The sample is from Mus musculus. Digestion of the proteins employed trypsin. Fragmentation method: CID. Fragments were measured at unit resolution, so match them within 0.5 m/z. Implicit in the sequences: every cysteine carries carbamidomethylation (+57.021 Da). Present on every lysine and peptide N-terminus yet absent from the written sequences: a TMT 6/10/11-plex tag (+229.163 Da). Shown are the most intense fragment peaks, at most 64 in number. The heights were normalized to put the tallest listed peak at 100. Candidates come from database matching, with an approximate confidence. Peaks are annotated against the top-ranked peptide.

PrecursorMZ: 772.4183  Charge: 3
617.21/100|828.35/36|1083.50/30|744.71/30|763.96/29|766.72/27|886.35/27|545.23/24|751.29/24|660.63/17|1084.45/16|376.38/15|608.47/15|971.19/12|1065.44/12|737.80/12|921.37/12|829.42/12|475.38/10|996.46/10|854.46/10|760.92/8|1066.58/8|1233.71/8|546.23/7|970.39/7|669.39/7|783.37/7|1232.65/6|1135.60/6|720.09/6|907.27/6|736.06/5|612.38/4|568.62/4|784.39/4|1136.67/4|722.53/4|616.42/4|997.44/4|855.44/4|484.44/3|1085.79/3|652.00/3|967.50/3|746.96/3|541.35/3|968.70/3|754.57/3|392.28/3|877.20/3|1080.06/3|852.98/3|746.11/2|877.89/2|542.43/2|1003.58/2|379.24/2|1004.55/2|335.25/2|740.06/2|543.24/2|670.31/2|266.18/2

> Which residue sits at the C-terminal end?
Residue: lysine (K).

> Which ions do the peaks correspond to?
y4++ at 335.25, y1 at 376.38, y5++ at 392.28, y2 at 475.38, b3 at 545.23, b3 13C at 546.23, y3 at 612.38, y10++ at 617.21, y11++ at 660.63, y4 at 669.39, y4 13C at 670.31, y13++ at 744.71, y5 at 783.37, y5 13C at 784.39, b6 at 828.35, b6 13C at 829.42, y6 at 854.46, y6 13C at 855.44, y16++ at 886.35, b17++ at 921.37, y7 at 967.50, b18++ at 970.39, b8 at 996.46, b8 13C at 997.44, b9-H2O at 1065.44, b9-H2O 13C at 1066.58, b9 at 1083.50, b9 13C at 1084.45, y9 at 1135.60, y9 13C at 1136.67, y10 at 1232.65

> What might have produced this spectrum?
1) DAEPGEPASPPALANGHVK (99%)

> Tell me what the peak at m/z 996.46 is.
The peak at m/z 996.46 comes from b8, that is, the first 8 residues (DAEPGEPA), charge 1+.

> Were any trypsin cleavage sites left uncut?
None were missed.

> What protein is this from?
Transmembrane protein 229B (TMEM229B, Q8BFQ2), residues 147 to 165.

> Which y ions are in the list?
y1, y2, y3, y4, y5, y6, y7, y9, y10, y11, y13 and y16.